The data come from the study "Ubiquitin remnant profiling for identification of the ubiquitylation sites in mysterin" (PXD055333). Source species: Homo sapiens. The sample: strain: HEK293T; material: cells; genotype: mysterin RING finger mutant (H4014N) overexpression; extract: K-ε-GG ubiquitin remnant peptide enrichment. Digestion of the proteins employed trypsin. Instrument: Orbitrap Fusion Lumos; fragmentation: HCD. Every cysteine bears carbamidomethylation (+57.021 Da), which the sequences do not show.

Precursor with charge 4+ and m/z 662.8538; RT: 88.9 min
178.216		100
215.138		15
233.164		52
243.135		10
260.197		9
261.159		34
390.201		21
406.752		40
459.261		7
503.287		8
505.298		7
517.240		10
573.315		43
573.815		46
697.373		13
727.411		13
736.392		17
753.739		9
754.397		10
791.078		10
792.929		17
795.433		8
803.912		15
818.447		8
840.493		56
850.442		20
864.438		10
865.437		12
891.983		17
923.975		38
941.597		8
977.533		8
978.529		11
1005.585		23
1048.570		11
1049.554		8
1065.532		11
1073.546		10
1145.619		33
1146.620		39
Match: FLEIGK[GG]FDLSQNHPLGM[Oxidation]AIFLK
Confidence: probable
Mods: a diglycine remnant of ubiquitin on K6 and oxidation on M17
Elemental formula: C123H190N30O33S
Mass error: +1.1 ppm
Matched intensity: 35%
Cleavages seen: 10 of 21
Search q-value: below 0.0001
From protein: Fatty acid synthase (FASN, P49327)
Taxon: Homo sapiens
Observed mass: 2647.386 Da
Residues whose order the peaks leave open: F1-L2, G5-K6, S10-H13, P14-L15, G16-F20, L21-K22
Identified fragments:
178.216		100 "?"
215.138		15 "?"
233.164		52 "a2"
243.135		10 "?"
260.197		9 "y2"
261.159		34 "b2"
390.201		21 "b3"
406.752		40 "?"
459.261		7 "?"
503.287		8 "b4"
505.298		7 "?"
517.240		10 "?"
573.315		43 "?"
573.815		46 "?"
697.373		13 "?"
727.411		13 "?"
736.392		17 "y13^2"
753.739		9 "y19^3"
754.397		10 "?"
791.078		10 "?"
792.929		17 "y14^2"
795.433		8 "y7"
803.912		15 "?"
818.447		8 "y15-CH4SO^2"
840.493		56 "?"
850.442		20 "y15^2"
864.438		10 "?"
865.437		12 "?"
891.983		17 "y16-CH4SO^2"
923.975		38 "y16^2"
941.597		8 "?"
977.533		8 "?"
978.529		11 "?"
1005.585		23 "y9"
1048.570		11 "?"
1049.554		8 "?"
1065.532		11 "?"
1073.546		10 "y18^2"
1145.619		33 "?"
1146.620		39 "?"